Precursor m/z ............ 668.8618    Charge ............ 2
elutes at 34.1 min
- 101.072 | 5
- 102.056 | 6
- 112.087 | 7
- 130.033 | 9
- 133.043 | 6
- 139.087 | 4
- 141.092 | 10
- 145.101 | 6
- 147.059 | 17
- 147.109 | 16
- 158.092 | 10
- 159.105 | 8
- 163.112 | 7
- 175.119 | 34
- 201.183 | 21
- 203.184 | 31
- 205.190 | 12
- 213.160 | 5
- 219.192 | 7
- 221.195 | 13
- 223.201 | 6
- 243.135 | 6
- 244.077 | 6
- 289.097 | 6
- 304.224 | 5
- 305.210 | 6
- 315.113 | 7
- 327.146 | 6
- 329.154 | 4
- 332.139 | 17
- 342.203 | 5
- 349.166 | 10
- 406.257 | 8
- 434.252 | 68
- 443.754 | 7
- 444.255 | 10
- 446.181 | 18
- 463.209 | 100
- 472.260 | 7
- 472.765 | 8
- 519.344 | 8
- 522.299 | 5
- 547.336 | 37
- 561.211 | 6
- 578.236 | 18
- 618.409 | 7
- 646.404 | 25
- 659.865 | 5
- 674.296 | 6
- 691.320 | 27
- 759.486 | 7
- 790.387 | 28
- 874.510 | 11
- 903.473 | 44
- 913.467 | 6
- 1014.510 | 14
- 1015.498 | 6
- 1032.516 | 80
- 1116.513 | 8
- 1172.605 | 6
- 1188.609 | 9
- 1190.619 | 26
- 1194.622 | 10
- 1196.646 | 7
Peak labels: 175.119 is y1, 349.166 is y2, 463.209 is y3, 578.236 is y4, 691.320 is y5, 790.387 is y6, 903.473 is y7, 434.252 is b1, 547.336 is b2, 646.404 is b3, 759.486 is b4, 874.510 is b5, 158.092 is y1-NH3, 332.139 is y2-NH3, 446.181 is y3-NH3, 561.211 is y4-NH3, 674.296 is y5-NH3, 406.257 is a1, 519.344 is a2, 618.409 is a3, 659.865 is parent-H2O++, 213.160 is int LV, 289.097 is int NC(pam), 102.056 is E immonium, 112.087 is R-NH3 immonium, 305.210 is tag ion
Top candidate: (itraq8)-ELVLDNC(pam)R
Probability correct: 90%
Formula: C49[13C]7H97N16[15N]O18S
Calculated mass: 1335.7123 Da
Error: -2.5 ppm
Matched intensity: 55%
Bond coverage: 7 of 7

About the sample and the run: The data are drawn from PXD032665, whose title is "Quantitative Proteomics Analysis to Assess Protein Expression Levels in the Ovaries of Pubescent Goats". Taxonomy: Capra hircus. Sample details: strain: Anhui white goat; material: ovary; itraq mix: prepubertal and pubertal ovaries. For digestion, trypsin was used. The spectra were recorded on Q Exactive HF.